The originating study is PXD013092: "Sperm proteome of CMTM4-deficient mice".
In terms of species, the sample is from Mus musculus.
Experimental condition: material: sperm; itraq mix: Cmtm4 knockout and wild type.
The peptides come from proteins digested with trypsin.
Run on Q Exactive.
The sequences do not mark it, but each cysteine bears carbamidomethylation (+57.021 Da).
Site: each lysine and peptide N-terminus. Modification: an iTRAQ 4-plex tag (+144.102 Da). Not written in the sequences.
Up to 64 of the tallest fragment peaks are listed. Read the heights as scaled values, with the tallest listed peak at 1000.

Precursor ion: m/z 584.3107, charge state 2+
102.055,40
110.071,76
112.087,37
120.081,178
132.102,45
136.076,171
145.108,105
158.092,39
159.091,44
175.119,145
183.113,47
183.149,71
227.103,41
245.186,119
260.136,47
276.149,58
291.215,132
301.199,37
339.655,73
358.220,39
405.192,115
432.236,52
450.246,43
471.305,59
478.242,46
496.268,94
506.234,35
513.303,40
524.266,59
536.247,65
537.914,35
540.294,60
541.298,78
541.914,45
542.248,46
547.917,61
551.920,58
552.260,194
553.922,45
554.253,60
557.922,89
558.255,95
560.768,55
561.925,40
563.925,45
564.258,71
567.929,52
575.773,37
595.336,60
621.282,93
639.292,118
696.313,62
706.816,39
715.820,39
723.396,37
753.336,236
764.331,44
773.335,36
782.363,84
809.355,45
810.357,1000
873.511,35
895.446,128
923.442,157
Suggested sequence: MEFSGGGLLL (0.99)
Elemental formula: C50[13C]3H86N11[15N]O15S; Intensity explained: 50%; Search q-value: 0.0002; From protein: ER membrane protein complex subunit 4 (Emc4, Q9CZX9); Position in protein: 174-183; Taxon: Mus musculus; Precursor neutral mass: 1166.607 Da; Order not shown by the fragments: none
Ions assigned: 810.36 (b7); 753.34 (b6); 552.26 (b3); 120.08 (F immonium); 923.44 (b8); 895.45 (a8); 245.19 (y2); 639.29 (b4); 405.19 (b2); 145.11 (intact tag); 621.28 (b4-H2O); 782.36 (a7); 696.31 (b5); 524.27 (a3); 276.15 (b1); 132.10 (y1); 102.06 (E immonium)